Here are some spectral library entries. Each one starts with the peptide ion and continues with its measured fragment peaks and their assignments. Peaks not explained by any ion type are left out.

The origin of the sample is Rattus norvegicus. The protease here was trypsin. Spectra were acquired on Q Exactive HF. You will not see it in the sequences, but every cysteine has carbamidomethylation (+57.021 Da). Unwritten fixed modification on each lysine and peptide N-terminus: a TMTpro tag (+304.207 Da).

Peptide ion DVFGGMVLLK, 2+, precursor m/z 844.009
Mz:120.081, rel_int:24, label:imm F
Mz:305.214, rel_int:17, label:tag ion
Mz:420.241, rel_int:42, label:b1
Mz:451.320, rel_int:46, label:y1
Mz:491.314, rel_int:6, label:a2
Mz:519.308, rel_int:20, label:b2
Mz:564.404, rel_int:24, label:y2
Mz:638.382, rel_int:5, label:a3
Mz:677.488, rel_int:26, label:y3
Mz:723.400, rel_int:10, label:b4
Mz:776.556, rel_int:11, label:y4
Mz:780.421, rel_int:24, label:b5
Mz:835.005, rel_int:2, label:p-H2O²⁺
Mz:883.466, rel_int:13, label:a6
Mz:907.597, rel_int:4, label:y5
Mz:911.461, rel_int:46, label:b6
Mz:964.618, rel_int:8, label:y6
Mz:982.534, rel_int:6, label:a7
Mz:1010.529, rel_int:52, label:b7
Mz:1021.640, rel_int:16, label:y7
Mz:1095.618, rel_int:3, label:a8
Mz:1123.614, rel_int:41, label:b8
Mz:1168.709, rel_int:13, label:y8
Mz:1208.703, rel_int:2, label:a9
Mz:1236.698, rel_int:19, label:b9
Mz:1267.778, rel_int:10, label:y9
Mz:1687.008, rel_int:100, label:p
Est. probability: 99%

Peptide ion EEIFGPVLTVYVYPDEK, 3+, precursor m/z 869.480
Mz:120.081, rel_int:6, label:imm F
Mz:136.075, rel_int:10, label:imm Y
Mz:155.081, rel_int:3, label:internal GP
Mz:169.133, rel_int:18, label:internal PV-CO
Mz:173.128, rel_int:2, label:internal TV-CO
Mz:185.092, rel_int:1, label:internal PD-CO
Mz:197.128, rel_int:7, label:internal PV
Mz:201.123, rel_int:2, label:internal TV
Mz:213.087, rel_int:2, label:internal PD
Mz:215.139, rel_int:2, label:internal LT
Mz:235.144, rel_int:5, label:internal VY-CO
Mz:254.150, rel_int:4, label:internal GPV
Mz:263.139, rel_int:5, label:internal VY
Mz:305.214, rel_int:3, label:tag ion
Mz:310.212, rel_int:2, label:internal PVL
Mz:342.129, rel_int:1, label:internal PDE
Mz:364.186, rel_int:2, label:internal TVY
Mz:401.218, rel_int:2, label:internal FGPV
Mz:411.260, rel_int:1, label:internal PVLT
Mz:434.256, rel_int:2, label:b1
Mz:451.319, rel_int:11, label:y1
Mz:562.351, rel_int:2, label:y2-H2O
Mz:563.300, rel_int:8, label:b2
Mz:580.362, rel_int:17, label:y2
Mz:648.388, rel_int:3, label:a3
Mz:658.373, rel_int:3, label:b3-H2O
Mz:676.383, rel_int:35, label:b3
Mz:695.389, rel_int:14, label:y3
Mz:774.431, rel_int:3, label:y4-H2O
Mz:792.441, rel_int:93, label:y4
Mz:795.456, rel_int:3, label:a4
Mz:805.440, rel_int:4, label:b4-H2O
Mz:823.451, rel_int:58, label:b4
Mz:862.462, rel_int:4, label:b5-H2O
Mz:880.472, rel_int:100, label:b5
Mz:937.492, rel_int:1, label:y5-H2O
Mz:955.504, rel_int:40, label:y5
Mz:977.525, rel_int:14, label:b6
Mz:1048.599, rel_int:17, label:a7
Mz:1054.573, rel_int:8, label:y6
Mz:1058.583, rel_int:1, label:b7-H2O
Mz:1076.594, rel_int:52, label:b7
Mz:1189.677, rel_int:16, label:b8
Mz:1217.636, rel_int:9, label:y7
Mz:1272.715, rel_int:40, label:b9-H2O
Mz:1290.725, rel_int:19, label:b9
Mz:1371.783, rel_int:12, label:b10-H2O
Mz:1389.795, rel_int:2, label:b10
Mz:1552.856, rel_int:2, label:b11
Est. probability: 99%

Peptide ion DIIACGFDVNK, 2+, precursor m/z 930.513
Mz:120.081, rel_int:2, label:imm F
Mz:305.214, rel_int:15, label:tag ion
Mz:420.241, rel_int:59, label:b1
Mz:451.319, rel_int:25, label:y1
Mz:480.154, rel_int:3, label:internal CGFD
Mz:505.330, rel_int:9, label:a2
Mz:533.325, rel_int:45, label:b2
Mz:548.336, rel_int:3, label:y2-NH3
Mz:565.362, rel_int:29, label:y2
Mz:618.414, rel_int:8, label:a3
Mz:646.409, rel_int:48, label:b3
Mz:664.431, rel_int:28, label:y3
Mz:689.451, rel_int:2, label:a4
Mz:717.446, rel_int:31, label:b4
Mz:762.431, rel_int:1, label:y4-NH3
Mz:779.457, rel_int:14, label:y4
Mz:849.482, rel_int:6, label:a5
Mz:877.477, rel_int:13, label:b5
Mz:926.525, rel_int:6, label:y5
Mz:934.497, rel_int:9, label:b6
Mz:966.524, rel_int:1, label:y6-NH3
Mz:983.547, rel_int:17, label:y6
Mz:1053.571, rel_int:6, label:a7
Mz:1081.567, rel_int:8, label:b7
Mz:1126.553, rel_int:3, label:y7-NH3
Mz:1143.577, rel_int:15, label:y7
Mz:1196.592, rel_int:32, label:b8
Mz:1214.615, rel_int:22, label:y8
Mz:1295.661, rel_int:10, label:b9
Mz:1310.680, rel_int:1, label:y9-NH3
Mz:1327.699, rel_int:9, label:y9
Mz:1409.702, rel_int:7, label:b10
Mz:1440.784, rel_int:6, label:y10
Mz:1860.015, rel_int:100, label:p
Est. probability: 99%

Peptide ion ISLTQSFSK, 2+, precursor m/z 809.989
Mz:120.081, rel_int:7, label:imm F
Mz:305.214, rel_int:71, label:tag ion
Mz:390.303, rel_int:46, label:a1
Mz:418.298, rel_int:100, label:b1
Mz:451.320, rel_int:49, label:y1
Mz:487.320, rel_int:6, label:b2-H2O
Mz:505.331, rel_int:49, label:b2
Mz:538.352, rel_int:49, label:y2
Mz:590.420, rel_int:12, label:a3
Mz:600.404, rel_int:10, label:b3-H2O
Mz:618.415, rel_int:36, label:b3
Mz:685.421, rel_int:35, label:y3
Mz:691.467, rel_int:5, label:a4
Mz:701.455, rel_int:6, label:b4-H2O
Mz:719.462, rel_int:40, label:b4
Mz:772.452, rel_int:61, label:y4
Mz:800.978, rel_int:16, label:p-H2O²⁺
Mz:819.525, rel_int:8, label:a5
Mz:829.510, rel_int:15, label:b5-H2O
Mz:847.520, rel_int:39, label:b5
Mz:883.484, rel_int:13, label:y5-NH3
Mz:900.510, rel_int:32, label:y5
Mz:906.557, rel_int:6, label:a6
Mz:916.541, rel_int:13, label:b6-H2O
Mz:934.552, rel_int:34, label:b6
Mz:1001.558, rel_int:53, label:y6
Mz:1053.625, rel_int:8, label:a7
Mz:1063.612, rel_int:17, label:b7-H2O
Mz:1081.621, rel_int:23, label:b7
Mz:1114.643, rel_int:18, label:y7
Mz:1168.655, rel_int:20, label:b8
Mz:1183.666, rel_int:7, label:y8-H2O
Mz:1201.675, rel_int:74, label:y8
Est. probability: 99%

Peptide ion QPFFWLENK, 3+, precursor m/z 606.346
Mz:120.081, rel_int:43, label:imm F
Mz:159.091, rel_int:100, label:imm W
Mz:215.139, rel_int:5, label:internal LE-CO
Mz:217.133, rel_int:11, label:internal PF-CO
Mz:243.134, rel_int:4, label:internal LE
Mz:245.128, rel_int:3, label:internal PF
Mz:272.176, rel_int:9, label:internal WL-CO
Mz:300.170, rel_int:3, label:internal WL
Mz:305.214, rel_int:15, label:tag ion
Mz:306.160, rel_int:5, label:internal FW-CO
Mz:334.155, rel_int:6, label:internal FW
Mz:392.196, rel_int:2, label:internal PFF
Mz:405.278, rel_int:6, label:a1
Mz:429.212, rel_int:1, label:internal WLE
Mz:433.272, rel_int:99, label:b1
Mz:451.320, rel_int:26, label:y1
Mz:502.330, rel_int:1, label:a2
Mz:530.325, rel_int:14, label:b2
Mz:547.355, rel_int:1, label:y2-H2O
Mz:548.335, rel_int:5, label:y2-NH3
Mz:565.362, rel_int:41, label:y2
Mz:649.399, rel_int:28, label:a3
Mz:676.394, rel_int:14, label:y3-H2O
Mz:677.393, rel_int:72, label:b3
Mz:694.405, rel_int:49, label:y3
Mz:790.462, rel_int:3, label:y4-NH3
Mz:796.467, rel_int:26, label:a4
Mz:807.489, rel_int:20, label:y4
Mz:824.461, rel_int:93, label:b4
Mz:982.545, rel_int:8, label:a5
Mz:993.568, rel_int:7, label:y5
Mz:1010.541, rel_int:22, label:b5
Mz:1123.618, rel_int:1, label:b6
Est. probability: 99%